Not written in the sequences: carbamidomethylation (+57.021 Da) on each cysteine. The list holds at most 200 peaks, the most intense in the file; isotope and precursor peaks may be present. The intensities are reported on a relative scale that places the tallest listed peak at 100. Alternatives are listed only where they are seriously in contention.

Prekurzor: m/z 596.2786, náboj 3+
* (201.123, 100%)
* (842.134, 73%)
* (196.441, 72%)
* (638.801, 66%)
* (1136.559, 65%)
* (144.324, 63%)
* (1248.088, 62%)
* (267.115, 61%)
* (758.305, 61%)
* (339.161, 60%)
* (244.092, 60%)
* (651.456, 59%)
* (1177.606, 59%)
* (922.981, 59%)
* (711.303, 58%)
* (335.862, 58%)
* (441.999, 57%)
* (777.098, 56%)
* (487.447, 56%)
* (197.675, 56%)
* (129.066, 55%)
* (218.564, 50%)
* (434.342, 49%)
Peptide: GADIMYTGTIDCWRK (60%)
Precursor neutral mass: 1785.814 Da
Assignments:
129.066	b2
244.092	b3
339.161	b4-18
1136.559	y9

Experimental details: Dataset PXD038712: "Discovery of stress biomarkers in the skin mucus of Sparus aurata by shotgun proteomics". The sample is from Sparus aurata. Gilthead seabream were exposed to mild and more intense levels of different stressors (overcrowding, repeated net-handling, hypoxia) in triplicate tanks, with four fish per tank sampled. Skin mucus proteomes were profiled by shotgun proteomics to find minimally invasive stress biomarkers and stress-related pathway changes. Experimental condition: material: skin mucus; treatment: hypoxia. Proteins were subjected to digestion with trypsin. Source instrument: Q Exactive.